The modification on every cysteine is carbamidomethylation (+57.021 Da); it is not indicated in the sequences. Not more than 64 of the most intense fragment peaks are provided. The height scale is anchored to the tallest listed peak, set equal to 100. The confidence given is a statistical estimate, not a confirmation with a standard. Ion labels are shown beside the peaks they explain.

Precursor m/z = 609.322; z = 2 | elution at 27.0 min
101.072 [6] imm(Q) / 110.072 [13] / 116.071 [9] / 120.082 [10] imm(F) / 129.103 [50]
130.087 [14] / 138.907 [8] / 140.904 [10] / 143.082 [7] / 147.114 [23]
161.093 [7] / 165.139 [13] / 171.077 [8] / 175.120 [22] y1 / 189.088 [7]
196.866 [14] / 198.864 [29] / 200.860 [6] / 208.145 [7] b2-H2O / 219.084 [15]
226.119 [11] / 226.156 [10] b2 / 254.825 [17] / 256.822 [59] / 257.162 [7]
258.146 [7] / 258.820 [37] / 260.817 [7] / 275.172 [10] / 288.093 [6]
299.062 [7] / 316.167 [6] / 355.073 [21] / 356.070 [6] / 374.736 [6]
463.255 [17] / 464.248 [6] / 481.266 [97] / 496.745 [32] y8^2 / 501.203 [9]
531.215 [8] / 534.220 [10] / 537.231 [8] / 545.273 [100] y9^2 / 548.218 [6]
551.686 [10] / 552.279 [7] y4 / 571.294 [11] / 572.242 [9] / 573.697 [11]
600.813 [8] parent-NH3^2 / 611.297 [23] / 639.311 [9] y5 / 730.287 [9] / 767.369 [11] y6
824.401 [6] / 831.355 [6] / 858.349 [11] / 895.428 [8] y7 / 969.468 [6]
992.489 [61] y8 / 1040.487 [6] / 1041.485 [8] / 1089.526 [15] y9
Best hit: KPPQQSFTER
Est. probability: 99%
Bonds covered: 7 of 9
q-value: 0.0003
Protein match: Altered inheritance of mitochondria protein 36, mitochondrial (AIM36, Q5ALN1)
Species: Candida albicans
Neutral mass: 1216.629 Da
Order taken from the database: F7-E9

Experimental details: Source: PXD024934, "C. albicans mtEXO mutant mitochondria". The biological material was derived from Candida albicans. Recorded for this sample: material: isolated mitochondria; extract: FASP trypsin digest. The protein sample was treated with trypsin for digestion. Instrument: LTQ Orbitrap Elite, HCD.